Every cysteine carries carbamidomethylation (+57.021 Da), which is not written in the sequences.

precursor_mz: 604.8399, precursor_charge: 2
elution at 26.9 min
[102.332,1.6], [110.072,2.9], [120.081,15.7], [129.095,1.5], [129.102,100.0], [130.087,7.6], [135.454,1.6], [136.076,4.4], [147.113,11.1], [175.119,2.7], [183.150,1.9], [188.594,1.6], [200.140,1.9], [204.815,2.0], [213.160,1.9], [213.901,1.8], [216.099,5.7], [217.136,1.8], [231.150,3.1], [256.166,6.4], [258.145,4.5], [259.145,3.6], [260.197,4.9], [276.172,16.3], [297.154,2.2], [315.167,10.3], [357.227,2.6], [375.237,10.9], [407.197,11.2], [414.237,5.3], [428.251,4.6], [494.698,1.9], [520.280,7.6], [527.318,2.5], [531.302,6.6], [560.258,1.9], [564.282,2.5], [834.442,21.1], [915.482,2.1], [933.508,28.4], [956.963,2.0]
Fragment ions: y1 +K at 147.113, y3 +ME at 407.197, y4 +I at 520.280, y7 +SQV at 834.442, y9²⁺ +KV at 531.302, b2 +FK at 276.172, b3 +V at 375.237, b8 at 933.508, y1-H2O at 129.102, y1-NH3 at 130.087, y2-H2O at 258.145, y8-H2O at 915.482, b2-NH3 at 259.145, b3-H2O at 357.227, internal VI at 213.160, internal SQ at 216.099, internal VSQ-H2O at 297.154, internal VSQ at 315.167, internal VSQV at 414.237, internal SQVI at 428.251, immonium F at 120.081
Shortlist:
1. FKVSQVIMEK, probability 99%
Mods: none; Mass error: +1.5 ppm; Matched intensity: 85%; Protein: PC4 and SFRS1-interacting protein (PSIP1, O75475); Protein positions: 406-415; Protein's organism: Homo sapiens; Precursor neutral mass: 1207.665 Da

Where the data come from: The sample analysed here came from Homo sapiens. Cleavage enzyme: trypsin. Which instrument and fragmentation? Q Exactive and HCD.